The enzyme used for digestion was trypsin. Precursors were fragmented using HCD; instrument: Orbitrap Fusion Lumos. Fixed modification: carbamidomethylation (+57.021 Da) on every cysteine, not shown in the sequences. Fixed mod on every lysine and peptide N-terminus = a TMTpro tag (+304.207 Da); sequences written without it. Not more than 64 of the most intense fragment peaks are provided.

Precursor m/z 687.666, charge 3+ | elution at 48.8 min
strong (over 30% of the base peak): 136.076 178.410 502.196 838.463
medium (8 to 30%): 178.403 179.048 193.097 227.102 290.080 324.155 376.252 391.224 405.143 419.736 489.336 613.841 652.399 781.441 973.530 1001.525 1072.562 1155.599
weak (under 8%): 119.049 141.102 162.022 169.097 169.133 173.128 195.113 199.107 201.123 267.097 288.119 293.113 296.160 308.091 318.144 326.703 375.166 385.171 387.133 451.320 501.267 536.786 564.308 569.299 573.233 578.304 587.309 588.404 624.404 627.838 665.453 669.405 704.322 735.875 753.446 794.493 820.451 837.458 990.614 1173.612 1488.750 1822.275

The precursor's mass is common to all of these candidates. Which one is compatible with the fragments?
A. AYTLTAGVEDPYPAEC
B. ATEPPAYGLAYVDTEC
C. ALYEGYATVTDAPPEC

Best fit: C
Per candidate, the matched b and y ions number 4 for A, 3 for B and 14 for C.

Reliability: 99%
Matched peaks: imm. Y at 136.076, internal AP-CO at 141.102, internal AP at 169.097, internal TV-CO at 173.128, y(1) at 179.048, internal PP at 195.113, internal PE-CO at 199.107, internal TV at 201.123, internal PE at 227.102, internal TDA at 288.119, y(2)-H2O at 290.080, internal YE at 293.113, y(2) at 308.091, internal PPE at 324.155, b(1) at 376.252, internal TDAP at 385.171, y(3)-H2O at 387.133, y(3) at 405.143, b(2) at 489.336, y(4) at 502.196, y(5) at 573.233, a(3) at 624.404, b(3) at 652.399, a(4) at 753.446, b(4) at 781.441, b(5)-H2O at 820.451, b(5) at 838.463, a(6) at 973.530, b(6) at 1001.525, b(7) at 1072.562, b(8)-H2O at 1155.599, b(8) at 1173.612, b(11) at 1488.750